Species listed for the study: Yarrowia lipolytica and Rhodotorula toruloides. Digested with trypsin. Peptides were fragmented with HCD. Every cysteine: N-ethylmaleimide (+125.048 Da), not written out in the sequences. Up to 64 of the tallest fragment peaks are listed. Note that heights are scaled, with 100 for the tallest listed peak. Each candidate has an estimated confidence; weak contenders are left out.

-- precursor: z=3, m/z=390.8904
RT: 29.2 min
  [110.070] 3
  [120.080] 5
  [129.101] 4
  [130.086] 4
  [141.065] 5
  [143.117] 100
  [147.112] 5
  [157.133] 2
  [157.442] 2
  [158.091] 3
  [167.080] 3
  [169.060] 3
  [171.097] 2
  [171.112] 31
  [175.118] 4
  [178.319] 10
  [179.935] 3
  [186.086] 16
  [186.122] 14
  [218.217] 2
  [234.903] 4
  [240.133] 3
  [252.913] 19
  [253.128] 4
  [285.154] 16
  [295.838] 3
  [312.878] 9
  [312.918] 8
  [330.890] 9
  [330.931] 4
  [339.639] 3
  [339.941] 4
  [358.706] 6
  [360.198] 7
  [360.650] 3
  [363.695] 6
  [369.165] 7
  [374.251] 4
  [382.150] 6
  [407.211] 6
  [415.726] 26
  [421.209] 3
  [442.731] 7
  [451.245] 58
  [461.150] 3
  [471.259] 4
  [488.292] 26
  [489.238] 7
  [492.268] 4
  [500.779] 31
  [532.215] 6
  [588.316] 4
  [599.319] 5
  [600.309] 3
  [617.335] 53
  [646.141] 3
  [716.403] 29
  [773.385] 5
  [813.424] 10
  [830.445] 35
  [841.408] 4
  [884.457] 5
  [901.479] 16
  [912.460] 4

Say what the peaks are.
m/z 147.112: y1+ +K
m/z 374.251: y3+ +AR
m/z 488.292: y4+ +N
m/z 617.335: y5+ +E
m/z 716.403: y6+ +V
m/z 358.706: y6++
m/z 830.445: y7+ +N
m/z 415.726: y7++
m/z 901.479: y8+ +A
m/z 451.245: y8++
m/z 500.779: y9++ +V
m/z 171.112: b2+ +GL
m/z 129.101: y1-H2O+
m/z 130.086: y1-NH3+
m/z 599.319: y5-H2O+
m/z 600.309: y5-NH3+
m/z 813.424: y7-NH3+
m/z 407.211: y7-NH3++
m/z 884.457: y8-NH3+
m/z 442.731: y8-NH3++
m/z 492.268: y9-NH3++
m/z 143.117: a2+
m/z 158.091: int(AN-CO)
m/z 186.086: int(AN)
m/z 285.154: int(VAN)

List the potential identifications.
GLVANVENARK
How sure: 0.99

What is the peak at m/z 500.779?
What appears at m/z 500.779 is y9++, namely the last 9 residues (VANVENARK), charge 2+.

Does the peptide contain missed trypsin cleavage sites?
Yes; the enzyme missed 1, after R10.